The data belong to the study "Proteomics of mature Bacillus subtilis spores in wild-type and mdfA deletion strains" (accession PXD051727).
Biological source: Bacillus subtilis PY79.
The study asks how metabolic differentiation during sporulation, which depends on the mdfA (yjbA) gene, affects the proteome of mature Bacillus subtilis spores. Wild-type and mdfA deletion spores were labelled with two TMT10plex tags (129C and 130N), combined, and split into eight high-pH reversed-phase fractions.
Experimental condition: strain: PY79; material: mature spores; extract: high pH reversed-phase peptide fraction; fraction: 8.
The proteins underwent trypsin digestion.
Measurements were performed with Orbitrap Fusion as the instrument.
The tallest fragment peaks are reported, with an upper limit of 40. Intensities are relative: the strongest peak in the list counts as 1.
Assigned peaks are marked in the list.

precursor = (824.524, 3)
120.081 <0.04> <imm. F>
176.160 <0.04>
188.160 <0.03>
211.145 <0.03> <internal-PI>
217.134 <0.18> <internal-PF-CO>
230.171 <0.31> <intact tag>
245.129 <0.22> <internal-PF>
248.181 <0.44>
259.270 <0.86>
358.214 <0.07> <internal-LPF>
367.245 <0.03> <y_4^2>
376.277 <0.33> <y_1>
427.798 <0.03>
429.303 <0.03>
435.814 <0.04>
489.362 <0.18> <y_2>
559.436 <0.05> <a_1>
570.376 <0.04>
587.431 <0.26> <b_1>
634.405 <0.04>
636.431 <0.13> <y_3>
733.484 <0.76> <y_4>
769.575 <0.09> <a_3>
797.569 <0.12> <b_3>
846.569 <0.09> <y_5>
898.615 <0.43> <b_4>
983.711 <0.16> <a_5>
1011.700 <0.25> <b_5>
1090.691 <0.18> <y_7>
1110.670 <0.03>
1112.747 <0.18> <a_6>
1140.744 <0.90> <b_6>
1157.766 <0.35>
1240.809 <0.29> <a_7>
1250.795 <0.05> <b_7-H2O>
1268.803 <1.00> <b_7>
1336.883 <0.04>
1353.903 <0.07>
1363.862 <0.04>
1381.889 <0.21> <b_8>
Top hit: [TMT6plex]-K[TMT6plex]PITIEQLPFLPFIK[TMT6plex] (confidence 99%)
Modifications: a TMT 6/10/11-plex tag on the N-terminus, a TMT 6/10/11-plex tag on K1 and a TMT 6/10/11-plex tag on K15; Elemental formula: C113[13C]12H202N21[15N]3O26; Calculated monoisotopic mass: 2470.5536 Da; Backbone bonds with an ion: 12 of 14; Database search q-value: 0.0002; From protein: Uncharacterized HTH-type transcriptional regulator YraN (yraN, O07906); Location: 170-184; Organism: Bacillus subtilis; Neutral mass: 2470.550 Da; Order taken from the database: P2-I3, P9-F10